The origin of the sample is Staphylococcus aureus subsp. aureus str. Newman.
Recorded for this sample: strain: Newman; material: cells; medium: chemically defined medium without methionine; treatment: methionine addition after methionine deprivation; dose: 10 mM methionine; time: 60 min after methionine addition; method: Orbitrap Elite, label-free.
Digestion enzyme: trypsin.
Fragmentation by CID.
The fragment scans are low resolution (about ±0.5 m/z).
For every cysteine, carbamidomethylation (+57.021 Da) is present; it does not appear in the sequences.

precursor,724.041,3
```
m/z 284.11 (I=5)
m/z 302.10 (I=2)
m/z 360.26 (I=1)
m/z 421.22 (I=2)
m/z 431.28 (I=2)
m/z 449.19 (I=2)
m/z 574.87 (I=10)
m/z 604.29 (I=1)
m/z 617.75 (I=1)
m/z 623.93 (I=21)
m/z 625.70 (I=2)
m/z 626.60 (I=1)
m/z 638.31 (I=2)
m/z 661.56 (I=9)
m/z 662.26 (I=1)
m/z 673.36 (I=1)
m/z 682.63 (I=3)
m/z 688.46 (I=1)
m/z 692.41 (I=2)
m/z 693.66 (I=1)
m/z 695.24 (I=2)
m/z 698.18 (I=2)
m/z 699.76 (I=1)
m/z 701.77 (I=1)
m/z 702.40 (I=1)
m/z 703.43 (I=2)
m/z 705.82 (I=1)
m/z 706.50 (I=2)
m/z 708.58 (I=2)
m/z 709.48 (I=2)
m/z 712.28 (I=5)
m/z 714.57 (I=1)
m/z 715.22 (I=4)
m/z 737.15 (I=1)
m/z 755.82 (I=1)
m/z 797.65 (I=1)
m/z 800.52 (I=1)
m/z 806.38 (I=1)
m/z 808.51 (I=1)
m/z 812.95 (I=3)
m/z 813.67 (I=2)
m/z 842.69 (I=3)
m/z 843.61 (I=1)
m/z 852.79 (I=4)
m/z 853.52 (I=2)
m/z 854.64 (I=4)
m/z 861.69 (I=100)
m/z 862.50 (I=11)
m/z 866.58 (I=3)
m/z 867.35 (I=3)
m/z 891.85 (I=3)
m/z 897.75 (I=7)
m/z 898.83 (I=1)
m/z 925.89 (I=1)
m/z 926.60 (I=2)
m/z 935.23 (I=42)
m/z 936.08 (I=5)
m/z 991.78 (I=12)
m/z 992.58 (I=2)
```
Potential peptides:
1) STIFPNFIGHTFAVYDGRK (prob. 99%)
Mods: none
Molecular formula: C102H148N26O27
Explained intensity: 66%
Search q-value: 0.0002
Source protein: Small ribosomal subunit protein uS19 (rpsS, A6QJ88)
Protein positions: 38-56
Neutral mass: 2169.101 Da
Order not shown by the fragments: S1-T2, N6-F7, I8-K19
Fragment annotation:
m/z 284.11: b3-H2O
m/z 302.10: b3
m/z 449.19: b4
m/z 574.87: y15^3+
m/z 623.93: y16^3+
m/z 661.56: y17^3+
m/z 682.63: y12^2+
m/z 812.95: y14^2+
m/z 861.69: y15^2+
m/z 935.23: y16^2+
m/z 991.78: y17^2+